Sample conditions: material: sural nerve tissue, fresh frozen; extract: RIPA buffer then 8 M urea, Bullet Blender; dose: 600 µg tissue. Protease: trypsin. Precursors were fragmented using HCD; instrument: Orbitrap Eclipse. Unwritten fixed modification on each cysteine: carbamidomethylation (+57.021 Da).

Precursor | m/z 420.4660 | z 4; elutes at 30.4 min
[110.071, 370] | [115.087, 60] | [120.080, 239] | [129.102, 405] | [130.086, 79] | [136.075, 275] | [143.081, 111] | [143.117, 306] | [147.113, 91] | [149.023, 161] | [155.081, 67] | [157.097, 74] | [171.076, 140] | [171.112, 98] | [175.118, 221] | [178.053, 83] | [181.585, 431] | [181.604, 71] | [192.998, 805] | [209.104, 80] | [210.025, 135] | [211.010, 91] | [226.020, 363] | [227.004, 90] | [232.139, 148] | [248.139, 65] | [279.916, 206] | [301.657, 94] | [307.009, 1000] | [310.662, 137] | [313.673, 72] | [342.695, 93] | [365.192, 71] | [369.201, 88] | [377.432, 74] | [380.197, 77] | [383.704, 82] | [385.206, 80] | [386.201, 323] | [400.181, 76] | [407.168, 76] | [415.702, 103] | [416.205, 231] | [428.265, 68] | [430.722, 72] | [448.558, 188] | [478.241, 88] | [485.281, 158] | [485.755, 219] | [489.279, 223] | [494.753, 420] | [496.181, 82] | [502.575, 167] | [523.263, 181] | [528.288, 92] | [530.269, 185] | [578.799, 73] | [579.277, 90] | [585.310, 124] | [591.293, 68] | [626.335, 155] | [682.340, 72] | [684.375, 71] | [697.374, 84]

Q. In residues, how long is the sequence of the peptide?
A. Number of residues: 16.

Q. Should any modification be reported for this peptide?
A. No, none.

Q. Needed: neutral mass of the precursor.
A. Computed: 1677.835 Da. Method: (m/z − 1.00728) × 4.

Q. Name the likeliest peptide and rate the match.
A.
#1 VQHASPAGAYAHTVNR (99%)

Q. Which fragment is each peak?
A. 110.07: imm. H; 136.08: imm. Y; 175.12: y1; 301.66: b6-H2O++; 310.66: b6++; 313.67: y5++; 365.19: b3; 386.20: y11+++; 416.21: precursor-NH3++++; 430.72: y7++; 489.28: y4; 494.75: y9++; 523.26: b5; 530.27: y10++; 578.80: y11++; 626.34: y5; 697.37: y6